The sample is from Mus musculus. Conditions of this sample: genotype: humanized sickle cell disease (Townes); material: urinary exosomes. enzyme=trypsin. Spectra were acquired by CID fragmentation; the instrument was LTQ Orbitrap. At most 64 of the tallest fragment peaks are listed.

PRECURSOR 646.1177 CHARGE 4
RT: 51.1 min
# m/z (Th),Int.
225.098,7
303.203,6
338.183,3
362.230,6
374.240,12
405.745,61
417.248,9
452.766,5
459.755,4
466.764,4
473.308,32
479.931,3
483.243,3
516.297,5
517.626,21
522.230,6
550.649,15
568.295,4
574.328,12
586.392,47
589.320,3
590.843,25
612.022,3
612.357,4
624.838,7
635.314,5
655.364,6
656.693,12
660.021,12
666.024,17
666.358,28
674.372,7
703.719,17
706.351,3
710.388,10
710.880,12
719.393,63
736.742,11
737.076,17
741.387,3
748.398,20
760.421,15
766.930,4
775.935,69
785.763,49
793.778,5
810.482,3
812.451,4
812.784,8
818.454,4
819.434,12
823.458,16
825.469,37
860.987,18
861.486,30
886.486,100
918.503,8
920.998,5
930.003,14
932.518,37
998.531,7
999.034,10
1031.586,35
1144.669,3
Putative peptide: ILSRYDIAVIQEVRDSHLVAVGK
Confidence: almost certain
Formula: C115H193N33O34
Share of listed intensity explained: 90%
Backbone bonds with an ion: 16 of 22
Stretches of unproven order: S3-D6, V13-D15, V21-G22
Fragment ions:
- 225.098: int. SH
- 303.203: y_3
- 338.183: int. SHL
- 362.230: y_7++
- 374.240: y_4
- 405.745: y_8++
- 466.764: b_8++
- 473.308: y_5
- 479.931: y_13+++
- 516.297: b_9++
- 517.626: y_14+++
- 522.230: int. SRYD
- 550.649: y_15+++
- 574.328: y_16+++
- 586.392: y_6
- 590.843: y_11++
- 612.022: y_17+++
- 612.357: y_17+++ 13C
- 655.364: y_12++
- 666.024: b_17+++
- 666.358: b_17+++ 13C
- 703.719: b_18+++
- 710.388: y_13-H2O++
- 710.880: y_13-NH3++
- 719.393: y_13++
- 736.742: b_19+++
- 737.076: b_19+++ 13C
- 748.398: b_6
- 760.421: b_20+++
- 766.930: y_14-H2O++
- 775.935: y_14++
- 785.763: y_21+++
- 810.482: y_8
- 812.451: b_22+++
- 812.784: b_22+++ 13C
- 823.458: y_22+++
- 825.469: y_15++
- 860.987: y_16++
- 861.486: b_7
- 886.486: b_15++
- 920.998: b_16-H2O++
- 930.003: b_16++
- 932.518: b_8
- 998.531: b_17++
- 999.034: b_17++ 13C
- 1031.586: b_9
- 1144.669: b_10